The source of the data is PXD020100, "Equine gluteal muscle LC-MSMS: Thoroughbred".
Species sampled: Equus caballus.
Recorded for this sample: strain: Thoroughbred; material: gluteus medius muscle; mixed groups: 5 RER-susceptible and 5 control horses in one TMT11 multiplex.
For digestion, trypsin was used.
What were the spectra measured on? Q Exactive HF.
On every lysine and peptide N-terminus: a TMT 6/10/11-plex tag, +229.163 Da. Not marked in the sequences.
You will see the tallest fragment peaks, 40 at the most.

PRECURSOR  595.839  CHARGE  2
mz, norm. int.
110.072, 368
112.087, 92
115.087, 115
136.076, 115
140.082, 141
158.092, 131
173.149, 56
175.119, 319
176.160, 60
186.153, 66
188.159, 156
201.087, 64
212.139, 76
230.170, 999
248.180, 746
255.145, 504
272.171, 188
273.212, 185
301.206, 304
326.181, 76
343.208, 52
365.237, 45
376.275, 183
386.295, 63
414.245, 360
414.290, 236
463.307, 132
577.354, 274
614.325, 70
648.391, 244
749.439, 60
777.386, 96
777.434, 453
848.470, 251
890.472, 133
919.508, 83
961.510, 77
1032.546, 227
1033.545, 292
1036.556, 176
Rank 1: ALYAEAAPR, 99%
Mods: only the fixed ones; Calculated monoisotopic mass: 1189.6658 Da; Share of listed intensity explained: 65%; Backbone bonds with an ion: 8 of 8; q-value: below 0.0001; Taxon: Equus caballus; Stretches of unproven order: none
Assigned peaks:
- 112.087: imm. R-NH3
- 136.076: imm. Y
- 158.092: y1-NH3
- 175.119: y1
- 201.087: int AE
- 230.170: tag ion
- 255.145: y2-NH3
- 272.171: y2
- 273.212: a1
- 301.206: b1
- 326.181: y3-NH3
- 343.208: y3
- 386.295: a2
- 414.245: y4
- 414.290: b2
- 577.354: b3
- 614.325: y6
- 648.391: b4
- 749.439: a5
- 777.386: y7
- 777.434: b5
- 848.470: b6
- 890.472: y8
- 919.508: b7